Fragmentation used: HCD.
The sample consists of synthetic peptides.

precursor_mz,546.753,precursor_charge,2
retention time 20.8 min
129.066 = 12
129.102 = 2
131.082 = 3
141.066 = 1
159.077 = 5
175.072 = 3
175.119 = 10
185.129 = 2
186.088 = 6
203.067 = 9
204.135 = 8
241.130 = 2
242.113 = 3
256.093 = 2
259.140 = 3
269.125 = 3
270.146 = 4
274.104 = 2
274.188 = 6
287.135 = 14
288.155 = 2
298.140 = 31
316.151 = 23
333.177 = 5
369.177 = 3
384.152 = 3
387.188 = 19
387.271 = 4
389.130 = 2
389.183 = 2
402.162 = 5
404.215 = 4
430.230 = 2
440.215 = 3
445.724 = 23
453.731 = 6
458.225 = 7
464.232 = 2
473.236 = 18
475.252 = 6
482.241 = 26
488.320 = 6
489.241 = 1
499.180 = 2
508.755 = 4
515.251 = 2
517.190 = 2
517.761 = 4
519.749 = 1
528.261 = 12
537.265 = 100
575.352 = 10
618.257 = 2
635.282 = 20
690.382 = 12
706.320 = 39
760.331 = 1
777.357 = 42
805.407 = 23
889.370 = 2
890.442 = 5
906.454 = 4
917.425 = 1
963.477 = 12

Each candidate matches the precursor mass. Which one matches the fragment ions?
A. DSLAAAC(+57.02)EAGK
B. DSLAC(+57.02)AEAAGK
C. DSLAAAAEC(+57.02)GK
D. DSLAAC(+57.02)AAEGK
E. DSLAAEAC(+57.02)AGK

D, DSLAAC(+57.02)AAEGK.

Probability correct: 99%
Matched peaks:
m/z 129.10: y1-H2O
m/z 175.07: a2
m/z 185.13: internal LA
m/z 203.07: b2
m/z 204.14: y2
m/z 288.16: a3
m/z 298.14: b3-H2O
m/z 316.15: b3
m/z 333.18: y3
m/z 369.18: b4-H2O
m/z 387.19: b4
m/z 389.18: y8²⁺
m/z 404.22: y4
m/z 430.23: a5
m/z 440.22: b5-H2O
m/z 445.72: y9²⁺
m/z 458.23: b5
m/z 475.25: y5
m/z 489.24: y10²⁺
m/z 618.26: b6
m/z 635.28: y6
m/z 706.32: y7
m/z 760.33: b8
m/z 777.36: y8
m/z 889.37: b9
m/z 890.44: y9
Probable second peptide in the scan: GAGTDDSTLVR, 2+, precursor 546.27. Ions: b2 129.07, y1 175.12, b3 186.09, y2 274.19, b4 287.14, y3 387.27, b5 402.16, y4 488.32, b6 517.19, y5 575.35, y6 690.38, y7 805.41, y8 906.45, b10 917.43, y9 963.48